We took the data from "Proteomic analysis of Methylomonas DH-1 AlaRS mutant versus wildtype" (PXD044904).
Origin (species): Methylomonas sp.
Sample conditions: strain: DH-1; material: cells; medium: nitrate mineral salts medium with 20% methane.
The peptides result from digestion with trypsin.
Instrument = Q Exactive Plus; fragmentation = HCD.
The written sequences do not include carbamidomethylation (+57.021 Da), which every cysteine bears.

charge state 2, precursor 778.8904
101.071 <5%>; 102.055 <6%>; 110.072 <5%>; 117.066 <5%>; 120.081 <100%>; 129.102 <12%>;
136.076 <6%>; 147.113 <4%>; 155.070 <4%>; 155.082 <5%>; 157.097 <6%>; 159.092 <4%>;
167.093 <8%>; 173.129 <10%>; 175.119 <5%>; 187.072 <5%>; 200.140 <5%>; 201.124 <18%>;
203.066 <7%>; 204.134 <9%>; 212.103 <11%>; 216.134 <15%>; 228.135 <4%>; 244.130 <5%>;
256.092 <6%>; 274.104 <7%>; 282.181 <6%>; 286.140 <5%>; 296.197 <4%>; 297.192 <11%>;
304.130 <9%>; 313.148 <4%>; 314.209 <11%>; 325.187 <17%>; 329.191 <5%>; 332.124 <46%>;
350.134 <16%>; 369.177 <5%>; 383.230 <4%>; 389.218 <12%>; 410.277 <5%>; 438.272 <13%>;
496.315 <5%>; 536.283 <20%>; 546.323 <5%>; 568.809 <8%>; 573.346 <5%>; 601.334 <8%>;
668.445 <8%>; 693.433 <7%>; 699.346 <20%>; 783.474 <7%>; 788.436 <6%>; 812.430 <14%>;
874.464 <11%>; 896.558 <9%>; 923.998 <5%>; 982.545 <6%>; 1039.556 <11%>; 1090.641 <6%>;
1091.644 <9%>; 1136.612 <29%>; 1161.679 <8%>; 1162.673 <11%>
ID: DSFAPGGLLYFGQGK
Posterior probability: 99%
Elemental formula: C73H105N17O21
Theoretical neutral mass: 1555.7671 Da
Share of listed intensity explained: 57%
Bonds covered: 11 of 14
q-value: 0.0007
Precursor neutral mass: 1555.766 Da
Order taken from the database: D1-S2, G7-L8, G12-Q13
Peaks accounted for: 101.07 = imm(Q) | 120.08 = imm(F) | 129.10 = y1-H2O | 136.08 = imm(Y) | 147.11 = y1 | 155.08 = internal-PG | 203.07 = b2 | 204.13 = y2 | 212.10 = internal-PGG | 228.14 = internal-GGL | 325.19 = internal-PGGL | 332.12 = b3-H2O | 350.13 = b3 | 389.22 = y4 | 438.27 = internal-PGGLL | 536.28 = y5 | 568.81 = y11²⁺ | 601.33 = internal-PGGLLY | 699.35 = y6 | 812.43 = y7 | 982.55 = y9 | 1039.56 = y10 | 1136.61 = y11